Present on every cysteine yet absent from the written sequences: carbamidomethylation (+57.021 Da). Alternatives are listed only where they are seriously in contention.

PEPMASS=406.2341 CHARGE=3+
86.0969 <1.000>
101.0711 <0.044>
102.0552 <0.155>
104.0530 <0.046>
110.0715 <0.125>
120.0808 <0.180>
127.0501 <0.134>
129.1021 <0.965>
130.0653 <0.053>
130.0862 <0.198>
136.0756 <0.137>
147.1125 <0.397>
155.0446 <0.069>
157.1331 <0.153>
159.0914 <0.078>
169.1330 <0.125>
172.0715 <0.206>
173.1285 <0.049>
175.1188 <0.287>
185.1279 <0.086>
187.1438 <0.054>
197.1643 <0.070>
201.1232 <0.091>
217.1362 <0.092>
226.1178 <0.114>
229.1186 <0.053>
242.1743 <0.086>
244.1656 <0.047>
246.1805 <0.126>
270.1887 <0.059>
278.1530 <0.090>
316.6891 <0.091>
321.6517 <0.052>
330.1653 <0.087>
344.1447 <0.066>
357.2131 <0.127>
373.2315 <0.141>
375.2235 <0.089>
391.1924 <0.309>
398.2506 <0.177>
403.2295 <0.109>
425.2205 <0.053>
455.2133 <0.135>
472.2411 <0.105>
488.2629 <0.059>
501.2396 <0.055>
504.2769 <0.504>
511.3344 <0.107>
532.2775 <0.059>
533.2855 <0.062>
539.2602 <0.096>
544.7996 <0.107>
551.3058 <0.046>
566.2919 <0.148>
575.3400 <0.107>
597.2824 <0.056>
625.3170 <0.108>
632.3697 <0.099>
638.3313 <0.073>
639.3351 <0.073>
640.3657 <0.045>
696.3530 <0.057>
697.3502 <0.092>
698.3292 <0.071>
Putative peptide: KLDDLKITDR (confidence 99%)
PTMs: none | Theoretical neutral mass: 1215.6823 Da | Explained intensity: 35% | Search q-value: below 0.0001 | Protein match: Succinate dehydrogenase [ubiquinone] flavoprotein subunit, mitochondrial (100119074, A0A7M6UDF0) | Position in protein: 542-551 | Protein's organism: Nasonia vitripennis | Observed mass: 1215.680 Da | Residues the ladder does not order: T8-D9
Fragment matches:
175.1188 y1+
391.1924 y3+
504.2769 y4+
632.3697 y5+
316.6891 y5++
373.2315 y6++
488.2629 y8++
544.7996 y9++
357.2131 b3+
472.2411 b4+
455.2133 b4-NH3+
330.1653 int ITD
344.1447 int LDD
86.0969 imm. L/I
Probably mixed in: IRQLETVEVK/3 at m/z 405.57, with y1+ 147.1125, y2+ 246.1805, y3+ 375.2235, b3+ 398.2506, b4+ 511.3344, y5+ 575.3400

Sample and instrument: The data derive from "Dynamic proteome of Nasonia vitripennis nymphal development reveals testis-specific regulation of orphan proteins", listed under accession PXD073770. The sample was sourced from Nasonia vitripennis. Proteolysis was carried out with trypsin. Instrument: Q Exactive HF.